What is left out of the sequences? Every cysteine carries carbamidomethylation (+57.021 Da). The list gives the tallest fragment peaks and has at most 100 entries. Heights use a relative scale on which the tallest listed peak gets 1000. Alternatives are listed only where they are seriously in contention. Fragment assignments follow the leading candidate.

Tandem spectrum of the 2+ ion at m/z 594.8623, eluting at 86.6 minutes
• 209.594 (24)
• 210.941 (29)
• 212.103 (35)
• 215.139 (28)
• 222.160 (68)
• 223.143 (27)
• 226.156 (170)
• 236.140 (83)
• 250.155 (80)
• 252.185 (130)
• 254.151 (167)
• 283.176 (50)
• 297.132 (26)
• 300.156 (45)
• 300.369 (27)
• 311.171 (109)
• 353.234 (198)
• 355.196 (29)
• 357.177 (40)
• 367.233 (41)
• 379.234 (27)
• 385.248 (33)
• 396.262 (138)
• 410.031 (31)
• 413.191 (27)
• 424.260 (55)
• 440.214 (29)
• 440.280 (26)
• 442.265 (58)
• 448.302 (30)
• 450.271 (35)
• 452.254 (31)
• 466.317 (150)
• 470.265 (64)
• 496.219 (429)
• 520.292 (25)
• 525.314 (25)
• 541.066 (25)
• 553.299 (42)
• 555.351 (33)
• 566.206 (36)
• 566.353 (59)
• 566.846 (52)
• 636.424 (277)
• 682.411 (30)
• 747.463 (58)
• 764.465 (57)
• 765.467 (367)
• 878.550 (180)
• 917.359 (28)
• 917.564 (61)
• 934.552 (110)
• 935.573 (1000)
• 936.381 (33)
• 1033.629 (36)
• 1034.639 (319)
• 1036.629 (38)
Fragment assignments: y2 +TK(+4.03) at 252.19, y3 +T at 353.23, y4 +L at 466.32, y6 +GL at 636.42, y7 +E at 765.47, y8 +L at 878.55, y9 +G at 935.57, y10 +V at 1034.64, y11++ +P at 566.35, b3 +GPV at 254.15, b4 +G at 311.17, b5 +L at 424.26, b6 +E at 553.30, y4-H2O at 448.30, y7-H2O at 747.46, y9-H2O at 917.56, b3-H2O at 236.14, a3 at 226.16, a4 at 283.18, a5 at 396.26, int LT at 215.14, int GLE at 300.16, int GLEG at 357.18, int PVGL at 367.23, int GLLT at 385.25
Potential peptides:
* GPVGLEGLLTTK(+4.03) | almost certain
Monoisotopic mass: 1187.7063 Da | Precursor mass error: +3.1 ppm | Bond coverage: 9 of 11 | From protein: Delta-1-pyrroline-5-carboxylate synthase (ALDH18A1, P54886) | Residues: 750-761 | Taxon: Homo sapiens | Stretches of unproven order: G7-L8, T11-K12

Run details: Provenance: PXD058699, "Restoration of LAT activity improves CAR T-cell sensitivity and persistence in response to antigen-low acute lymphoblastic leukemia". Sample: Homo sapiens. The sample: strain: Jurkat (CD22BBz CAR clone) co-incubated with NALM6; material: cells; time: 15 min co-incubation; extract: phosphopeptides (TiO2 and Fe-NTA enrichment); fraction: high pH fraction 11. Digest: trypsin. Instrument: Q Exactive HF-X (fragmentation by HCD).